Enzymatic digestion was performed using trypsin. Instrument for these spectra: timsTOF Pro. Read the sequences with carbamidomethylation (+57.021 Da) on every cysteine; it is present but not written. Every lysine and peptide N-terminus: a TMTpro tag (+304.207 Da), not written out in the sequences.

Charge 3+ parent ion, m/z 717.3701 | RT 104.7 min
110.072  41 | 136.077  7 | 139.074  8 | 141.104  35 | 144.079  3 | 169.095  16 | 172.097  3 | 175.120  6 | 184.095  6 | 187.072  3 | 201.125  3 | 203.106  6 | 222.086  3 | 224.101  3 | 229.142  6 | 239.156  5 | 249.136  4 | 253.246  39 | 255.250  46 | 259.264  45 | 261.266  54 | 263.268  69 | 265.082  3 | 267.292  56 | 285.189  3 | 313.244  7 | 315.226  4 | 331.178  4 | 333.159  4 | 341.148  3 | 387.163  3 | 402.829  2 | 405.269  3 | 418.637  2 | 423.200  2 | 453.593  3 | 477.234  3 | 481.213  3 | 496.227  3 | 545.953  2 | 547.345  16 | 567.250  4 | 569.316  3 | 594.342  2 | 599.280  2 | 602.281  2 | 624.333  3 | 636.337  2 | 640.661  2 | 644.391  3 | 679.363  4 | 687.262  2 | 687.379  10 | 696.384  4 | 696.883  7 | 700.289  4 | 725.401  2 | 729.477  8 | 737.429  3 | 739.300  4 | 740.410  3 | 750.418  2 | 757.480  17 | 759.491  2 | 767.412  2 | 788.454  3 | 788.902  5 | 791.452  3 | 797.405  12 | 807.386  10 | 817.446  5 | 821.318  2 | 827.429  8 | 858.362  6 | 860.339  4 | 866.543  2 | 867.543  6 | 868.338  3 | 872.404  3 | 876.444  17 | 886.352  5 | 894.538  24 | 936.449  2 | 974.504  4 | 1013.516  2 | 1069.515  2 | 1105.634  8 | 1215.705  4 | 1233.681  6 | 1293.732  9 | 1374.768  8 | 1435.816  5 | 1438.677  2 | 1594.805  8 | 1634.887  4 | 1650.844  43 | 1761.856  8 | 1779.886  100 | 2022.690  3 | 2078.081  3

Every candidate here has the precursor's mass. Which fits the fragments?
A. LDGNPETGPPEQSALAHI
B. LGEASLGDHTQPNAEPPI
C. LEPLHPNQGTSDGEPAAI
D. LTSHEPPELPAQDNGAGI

Candidate C, LEPLHPNQGTSDGEPAAI.

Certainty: confident, 99%
What each peak is: 1779.886 (b14) | 1650.844 (b13) | 110.072 (Imm-H) | 894.538 (b5) | 757.480 (b4) | 547.345 (b2) | 687.379 (b10-H2O²⁺) | 1105.634 (b7) | 788.902 (b12-NH3²⁺) | 696.384 (b10²⁺) | 644.391 (b3) | 866.543 (a5)